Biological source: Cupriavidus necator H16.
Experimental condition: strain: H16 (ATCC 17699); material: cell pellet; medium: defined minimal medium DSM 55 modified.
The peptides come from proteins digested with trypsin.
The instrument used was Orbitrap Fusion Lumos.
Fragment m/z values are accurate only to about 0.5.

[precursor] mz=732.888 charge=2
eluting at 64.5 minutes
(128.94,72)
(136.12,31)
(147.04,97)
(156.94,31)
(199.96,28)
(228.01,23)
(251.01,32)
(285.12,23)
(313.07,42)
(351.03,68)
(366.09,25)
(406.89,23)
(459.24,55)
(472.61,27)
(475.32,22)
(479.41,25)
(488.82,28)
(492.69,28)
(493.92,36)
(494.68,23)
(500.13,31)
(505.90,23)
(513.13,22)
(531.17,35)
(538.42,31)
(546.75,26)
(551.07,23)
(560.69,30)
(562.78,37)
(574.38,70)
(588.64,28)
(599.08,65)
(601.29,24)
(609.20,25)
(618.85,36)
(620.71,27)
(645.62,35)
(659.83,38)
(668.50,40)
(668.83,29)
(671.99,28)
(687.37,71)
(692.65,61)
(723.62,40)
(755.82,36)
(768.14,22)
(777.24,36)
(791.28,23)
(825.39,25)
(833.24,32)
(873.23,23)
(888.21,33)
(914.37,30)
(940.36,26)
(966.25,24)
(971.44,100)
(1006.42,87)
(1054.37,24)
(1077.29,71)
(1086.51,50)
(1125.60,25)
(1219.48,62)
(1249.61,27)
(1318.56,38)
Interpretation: AGSYDGKVLDAAAVK
Certainty: secure, 99%
Next best: nothing close
Calculated monoisotopic mass: 1463.7620 Da; Intensity explained: 42%; Bond coverage: 10 of 14; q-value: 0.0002; Protein's organism: Cupriavidus necator; Residues whose order the peaks leave open: A1-G2, K7-V8, L9-D10
Peak identities: b2 = 128.94, immonium Y = 136.12, y1 = 147.04, y2-H2O = 228.01, a4 = 351.03, y5 = 459.24, b6 = 551.07, b14^2 or y13-H2O^2 = 659.83, y13^2 = 668.83, y7 = 687.37, precursor-H2O^2 = 723.62, y9 = 914.37, y10 = 971.44, b10 = 1006.42, b11 = 1077.29, y11 = 1086.51, b13 = 1219.48, y12 = 1249.61, b14 = 1318.56